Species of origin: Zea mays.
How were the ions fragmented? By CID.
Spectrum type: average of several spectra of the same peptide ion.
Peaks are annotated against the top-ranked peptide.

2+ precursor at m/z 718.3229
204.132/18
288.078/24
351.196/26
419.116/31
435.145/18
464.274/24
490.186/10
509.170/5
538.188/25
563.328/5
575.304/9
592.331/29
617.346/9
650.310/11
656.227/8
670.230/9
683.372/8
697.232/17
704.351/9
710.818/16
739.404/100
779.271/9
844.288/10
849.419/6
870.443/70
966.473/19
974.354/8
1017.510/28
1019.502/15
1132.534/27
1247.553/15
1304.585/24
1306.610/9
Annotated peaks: y2 +GK (204.132), y3 +F (351.196), y4 +L (464.274), y5 +Q (592.331), y6 +F (739.404), y7 +M (870.443), y8 +F (1017.510), y9 +D (1132.534), y10 +D (1247.553), y11 +G (1304.585), b4 (419.116), b6 +FM (697.232), b7 +F (844.288), y5-NH3 (575.304), int GDD (288.078), int GDDF (435.145), int DDFM (509.170)
Assignment: MGDDFMFQLFGK
P(correct): 99%
Molecular formula: C66H94N14O18S2; Calculated monoisotopic mass: 1434.6312 Da; Explained intensity: 73%; Order taken from the database: G11-K12